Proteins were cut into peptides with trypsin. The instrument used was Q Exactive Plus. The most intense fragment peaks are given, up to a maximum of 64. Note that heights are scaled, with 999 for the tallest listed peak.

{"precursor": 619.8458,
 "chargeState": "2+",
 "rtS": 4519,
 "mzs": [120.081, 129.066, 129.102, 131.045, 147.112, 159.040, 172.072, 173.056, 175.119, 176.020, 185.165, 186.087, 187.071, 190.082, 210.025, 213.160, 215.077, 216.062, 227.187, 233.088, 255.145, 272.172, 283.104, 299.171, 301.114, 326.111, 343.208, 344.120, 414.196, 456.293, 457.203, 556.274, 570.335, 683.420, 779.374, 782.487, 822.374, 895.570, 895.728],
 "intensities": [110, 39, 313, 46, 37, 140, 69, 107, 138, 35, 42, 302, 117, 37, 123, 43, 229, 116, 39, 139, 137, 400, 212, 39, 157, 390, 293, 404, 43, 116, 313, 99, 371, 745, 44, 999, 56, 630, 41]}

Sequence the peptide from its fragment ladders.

With m/z 619.8458 and charge 2+, the precursor has a neutral mass of 1237.677 Da.

y ions, from the C-terminus, starting at water plus a proton (19.018):
y1 175.119: +156.101 = R
y2 272.172: +97.053 = P
y3 343.208: +71.036 = A
y4 456.293: +113.085 = L/I
y5 570.335: +114.042 = N
y6 683.420: +113.085 = L/I
y7 782.487: +99.067 = V
y8 895.570: +113.083 = L/I
From the final y ion to the whole peptide (MH+): 343.11 = residues left unassigned

Reading the b ions from the N-terminus, with a proton (1.007) as the start:
b1 159.040: +158.033 = D with the terminal +43.01
b2 216.062: +57.022 = G
b3 344.120: +128.058 = Q
b4 457.203: +113.083 = L/I
b5 556.274: +99.071 = V

Matched peptide: (+43.01)-DGQIVLNIAPR. Calculated mass: 1237.678 Da. The mass differences alone cannot distinguish L from I.

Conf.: probable, 85%
Peaks accounted for: 782.487 is y7 | 683.420 is y6 | 895.570 is y8 | 344.120 is b3 | 272.172 is y2 | 326.111 is b3-H2O | 570.335 is y5 | 457.203 is b4 | 186.087 is internal-GQ | 343.208 is y3 | 159.040 is b1 | 175.119 is y1 | 255.145 is y2-NH3 | 456.293 is y4 | 216.062 is b2 | 556.274 is b5 | 131.045 is a1 | 213.160 is internal-IV | 185.165 is internal-IV-CO | 299.171 is internal-GQI